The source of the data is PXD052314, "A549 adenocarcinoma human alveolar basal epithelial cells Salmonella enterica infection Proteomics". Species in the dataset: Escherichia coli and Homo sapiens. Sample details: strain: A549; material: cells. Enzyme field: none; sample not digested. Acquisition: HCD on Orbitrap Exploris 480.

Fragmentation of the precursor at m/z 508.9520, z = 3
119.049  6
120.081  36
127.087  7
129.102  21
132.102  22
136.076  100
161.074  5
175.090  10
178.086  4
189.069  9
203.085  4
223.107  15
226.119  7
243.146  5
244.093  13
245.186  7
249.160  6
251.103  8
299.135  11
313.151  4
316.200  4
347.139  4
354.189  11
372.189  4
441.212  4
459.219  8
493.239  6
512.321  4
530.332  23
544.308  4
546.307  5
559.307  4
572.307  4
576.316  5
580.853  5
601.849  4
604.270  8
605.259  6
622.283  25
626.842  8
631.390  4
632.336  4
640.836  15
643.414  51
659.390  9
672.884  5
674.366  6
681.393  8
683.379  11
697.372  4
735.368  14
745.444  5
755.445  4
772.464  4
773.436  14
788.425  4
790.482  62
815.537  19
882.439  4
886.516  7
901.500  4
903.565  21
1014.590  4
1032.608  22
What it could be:
- YSNKEIFLRELI | 99%
Theoretical neutral mass: 1523.8348 Da; Bonds covered: 11 of 11; Order taken from the database: none
Ion assignments: 120.081 Imm-F, 132.102 y1, 136.076 Imm-Y, 223.107 a2, 243.146 internal NK, 245.186 y2, 251.103 b2, 347.139 b3-H2O, 372.189 internal NKE, 459.219 internal SNKE, 493.239 b4, 512.321 y4-H2O, 530.332 y4, 546.307 internal FLRE, 576.316 b9 2+, 580.853 y9 2+, 604.270 b5-H2O, 605.259 b5-NH3, 622.283 b5, 640.836 b10 2+, 643.414 y5, 672.884 y11-NH3 2+, 681.393 y11 2+, 697.372 b11 2+, 735.368 b6, 790.482 y6, 882.439 b7, 903.565 y7, 1014.590 y8-H2O, 1032.608 y8